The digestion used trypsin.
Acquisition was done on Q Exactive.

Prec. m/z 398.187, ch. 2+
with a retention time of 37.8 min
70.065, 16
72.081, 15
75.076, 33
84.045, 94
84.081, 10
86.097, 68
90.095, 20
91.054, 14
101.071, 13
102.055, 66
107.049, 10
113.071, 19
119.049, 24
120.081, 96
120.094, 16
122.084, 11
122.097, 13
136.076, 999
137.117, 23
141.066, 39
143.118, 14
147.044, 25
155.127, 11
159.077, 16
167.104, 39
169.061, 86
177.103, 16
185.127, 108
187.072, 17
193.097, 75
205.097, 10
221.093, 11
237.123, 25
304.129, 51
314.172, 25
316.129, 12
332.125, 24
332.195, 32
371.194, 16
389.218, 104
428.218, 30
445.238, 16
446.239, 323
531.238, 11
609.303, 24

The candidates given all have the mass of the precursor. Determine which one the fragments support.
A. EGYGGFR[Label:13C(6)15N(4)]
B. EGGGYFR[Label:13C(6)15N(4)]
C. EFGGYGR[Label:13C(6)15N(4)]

It is A, EGYGGFR[Label:13C(6)15N(4)]. b and y ions that find a matching peak: 6 for A, 4 for B and 1 for C.

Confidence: 99%
Fragment matches: y(1) (185.127) | y(2) (332.195) | y(3) (389.218) | y(4) (446.239) | y(5) (609.303) | b(2) (187.072) | b(2)-H2O (169.061) | b(3)-H2O (332.125) | a(1) (102.055) | a(2) (159.077) | int(GF-CO) (177.103) | int(GY-CO) (193.097) | int(GF) (205.097) | int(GY) (221.093) | imm. E-H2O (84.045) | imm. F (120.081) | imm. Y (136.076)